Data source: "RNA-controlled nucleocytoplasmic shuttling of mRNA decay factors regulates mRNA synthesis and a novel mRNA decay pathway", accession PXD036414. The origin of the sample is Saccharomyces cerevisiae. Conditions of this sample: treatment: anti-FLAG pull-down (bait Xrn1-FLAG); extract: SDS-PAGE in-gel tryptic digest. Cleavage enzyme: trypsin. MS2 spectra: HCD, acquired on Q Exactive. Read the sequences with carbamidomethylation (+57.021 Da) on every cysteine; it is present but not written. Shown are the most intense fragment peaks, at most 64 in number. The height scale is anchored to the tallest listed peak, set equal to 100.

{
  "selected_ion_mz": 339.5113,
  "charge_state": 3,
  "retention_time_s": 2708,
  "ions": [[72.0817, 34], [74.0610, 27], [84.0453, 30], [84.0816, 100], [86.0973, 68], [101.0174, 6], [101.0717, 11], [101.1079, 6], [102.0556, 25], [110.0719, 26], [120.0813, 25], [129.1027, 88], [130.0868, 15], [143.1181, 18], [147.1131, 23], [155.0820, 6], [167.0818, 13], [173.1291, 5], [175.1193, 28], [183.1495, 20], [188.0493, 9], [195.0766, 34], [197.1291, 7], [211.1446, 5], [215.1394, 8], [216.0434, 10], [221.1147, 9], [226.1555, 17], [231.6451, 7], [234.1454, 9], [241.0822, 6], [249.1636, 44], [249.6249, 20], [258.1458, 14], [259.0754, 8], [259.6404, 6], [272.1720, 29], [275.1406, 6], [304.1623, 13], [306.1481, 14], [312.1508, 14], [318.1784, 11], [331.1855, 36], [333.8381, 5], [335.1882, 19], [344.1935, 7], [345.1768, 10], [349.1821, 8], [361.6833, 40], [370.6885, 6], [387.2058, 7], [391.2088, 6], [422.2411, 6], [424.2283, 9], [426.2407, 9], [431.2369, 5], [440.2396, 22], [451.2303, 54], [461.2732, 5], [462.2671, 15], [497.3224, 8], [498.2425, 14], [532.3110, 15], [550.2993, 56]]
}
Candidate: M[+15.9949]SLHAVQSK
P(correct): 99%
Competing matches: none in contention
Matched intensity: 43%; Bond coverage: 5 of 8; From protein: Phenylalanine--tRNA ligase beta subunit (FRS1, P15624); Location: 324-332; Protein's organism: Saccharomyces cerevisiae; Measured neutral mass: 1015.512 Da; Order taken from the database: M1-L3, V6-Q7
Assignments: Imm-V at 72.0817 | y1++ at 74.0610 | Imm-Q-NH3 at 84.0453 | Imm-K-NH3 at 84.0816 | Imm-L/I at 86.0973 | Imm-Q at 101.0717 | Imm-K at 101.1079 | Imm-H at 110.0719 | y1-H2O+ at 129.1027 | y1-NH3+ at 130.0868 | y1+ at 147.1131 | y2+ at 234.1454 | y5-NH3++ at 258.1458 | prec-CH4SO+++ at 318.1784 | prec-NH3+++ at 333.8381 | y6++ at 335.1882 | y3-H2O+ at 344.1935 | y3-NH3+ at 345.1768 | y8-H2O++ at 426.2407 | y4+ at 461.2732 | y5+ at 532.3110